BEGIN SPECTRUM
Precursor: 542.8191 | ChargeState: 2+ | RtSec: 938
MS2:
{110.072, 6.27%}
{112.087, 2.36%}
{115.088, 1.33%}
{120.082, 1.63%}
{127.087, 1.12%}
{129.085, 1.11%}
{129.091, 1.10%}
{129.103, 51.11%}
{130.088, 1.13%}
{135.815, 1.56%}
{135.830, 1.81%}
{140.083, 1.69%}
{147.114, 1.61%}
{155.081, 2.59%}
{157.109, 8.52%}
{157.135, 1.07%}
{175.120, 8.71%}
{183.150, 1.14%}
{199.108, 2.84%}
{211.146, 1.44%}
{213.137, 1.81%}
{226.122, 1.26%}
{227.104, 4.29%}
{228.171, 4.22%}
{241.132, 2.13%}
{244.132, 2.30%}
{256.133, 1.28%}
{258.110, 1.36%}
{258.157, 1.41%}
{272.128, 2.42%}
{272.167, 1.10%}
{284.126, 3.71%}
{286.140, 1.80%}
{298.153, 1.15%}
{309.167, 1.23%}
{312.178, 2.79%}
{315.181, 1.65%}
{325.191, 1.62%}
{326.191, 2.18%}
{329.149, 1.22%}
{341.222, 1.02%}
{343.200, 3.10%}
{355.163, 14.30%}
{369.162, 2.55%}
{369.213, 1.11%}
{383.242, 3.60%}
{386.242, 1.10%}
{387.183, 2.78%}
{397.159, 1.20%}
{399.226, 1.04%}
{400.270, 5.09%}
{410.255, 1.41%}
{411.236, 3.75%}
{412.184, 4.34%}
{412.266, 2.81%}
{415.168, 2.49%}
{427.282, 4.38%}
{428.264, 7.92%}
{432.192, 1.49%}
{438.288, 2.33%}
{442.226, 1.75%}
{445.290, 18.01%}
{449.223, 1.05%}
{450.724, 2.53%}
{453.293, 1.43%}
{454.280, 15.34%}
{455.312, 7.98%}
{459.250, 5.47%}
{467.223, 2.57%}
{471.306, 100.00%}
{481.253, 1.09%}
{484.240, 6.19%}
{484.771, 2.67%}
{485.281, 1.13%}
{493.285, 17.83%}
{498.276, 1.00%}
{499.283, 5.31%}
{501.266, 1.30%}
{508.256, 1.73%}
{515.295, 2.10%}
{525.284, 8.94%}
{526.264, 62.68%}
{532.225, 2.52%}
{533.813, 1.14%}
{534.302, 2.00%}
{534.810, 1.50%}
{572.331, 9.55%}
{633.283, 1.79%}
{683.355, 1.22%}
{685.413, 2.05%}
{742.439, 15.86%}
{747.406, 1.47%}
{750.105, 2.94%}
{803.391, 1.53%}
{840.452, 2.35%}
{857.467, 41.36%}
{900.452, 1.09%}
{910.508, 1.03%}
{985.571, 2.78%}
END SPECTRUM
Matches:
1. VKDGLLFHR | 0.99
Bonds covered: 8 of 8 | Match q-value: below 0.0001 | From protein: Selenocysteine-specific elongation factor (selB, Q72ER9) | Location: 569-577 | Species: Nitratidesulfovibrio vulgaris | Measured neutral mass: 1083.624 Da
Identified fragments:
y7 857.467
y8++ 493.285
y6 742.439
y4 572.331
y1 175.120
y1-H2O 157.109
imm H 110.072
y3 459.250
b2 228.171
b3 343.200
y2 312.178
y8 985.571
y8-NH3++ 484.771
imm R-NH3 112.087
y5 685.413
prec-NH3++ 534.302
internal DGL 286.140
y3-NH3 442.226
imm F 120.082
b3-H2O 325.191
b2-NH3 211.146
prec-H2O++ 533.813
internal DGLL 399.226
b8 910.508

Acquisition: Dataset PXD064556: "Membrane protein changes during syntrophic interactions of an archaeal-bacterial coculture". Organisms in this study: Nitratidesulfovibrio vulgaris str. Hildenborough and Methanococcus maripaludis S2. Sample details: material: whole cells; medium: CCMA medium, anaerobic, 37 °C; time: stationary phase. Enzymatic digestion was performed using trypsin. Instrument: Orbitrap Exploris 480; fragmentation: HCD.